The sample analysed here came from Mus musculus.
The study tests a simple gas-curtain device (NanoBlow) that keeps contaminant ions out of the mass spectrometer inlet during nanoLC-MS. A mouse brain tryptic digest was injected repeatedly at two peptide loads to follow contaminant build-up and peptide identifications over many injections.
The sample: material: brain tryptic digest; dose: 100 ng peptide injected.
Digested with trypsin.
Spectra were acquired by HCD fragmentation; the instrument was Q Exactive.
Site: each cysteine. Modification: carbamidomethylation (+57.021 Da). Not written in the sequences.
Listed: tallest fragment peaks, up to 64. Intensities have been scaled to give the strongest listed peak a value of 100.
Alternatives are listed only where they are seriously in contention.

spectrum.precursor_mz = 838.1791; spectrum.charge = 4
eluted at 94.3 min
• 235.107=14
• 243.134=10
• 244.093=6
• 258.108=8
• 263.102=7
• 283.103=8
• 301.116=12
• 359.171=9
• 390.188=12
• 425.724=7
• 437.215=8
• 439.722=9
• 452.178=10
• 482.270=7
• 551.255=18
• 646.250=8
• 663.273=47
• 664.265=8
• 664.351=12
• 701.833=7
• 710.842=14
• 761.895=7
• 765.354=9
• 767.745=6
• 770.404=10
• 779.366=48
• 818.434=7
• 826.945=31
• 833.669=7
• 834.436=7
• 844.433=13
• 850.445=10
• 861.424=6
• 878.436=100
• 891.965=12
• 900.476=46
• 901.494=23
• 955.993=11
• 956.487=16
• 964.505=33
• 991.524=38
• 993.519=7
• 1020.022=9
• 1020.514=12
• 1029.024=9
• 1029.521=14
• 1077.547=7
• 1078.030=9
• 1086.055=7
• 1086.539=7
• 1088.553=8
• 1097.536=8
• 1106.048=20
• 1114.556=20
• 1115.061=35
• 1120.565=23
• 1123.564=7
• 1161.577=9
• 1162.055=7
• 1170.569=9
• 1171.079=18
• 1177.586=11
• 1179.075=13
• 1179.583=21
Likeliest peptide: LGEHNIDVLEGGEQFIDAEKIIRHPDYNK (probable, 90%)
Formula: C148H229N41O48
Monoisotopic mass: 3348.6739 Da
Error: +4.0 ppm
Explained intensity: 32%
Bond coverage: 7 of 28
Observed mass: 3348.687 Da
Stretches of unproven order: L1-H4, I6-D7, G12-K29
Annotated peaks: 878.436 -> b8 | 779.366 -> b7 | 991.524 -> b9 | 1120.565 -> b10 | 1171.079 -> y20-H2O 2+ | 551.255 -> b5 | 390.188 -> b7 2+ | 1177.586 -> b11 | 850.445 -> a8 | 439.722 -> b8 2+ | 437.215 -> b4 | 833.669 -> p-H2O 4+ | 244.093 -> internal-EGG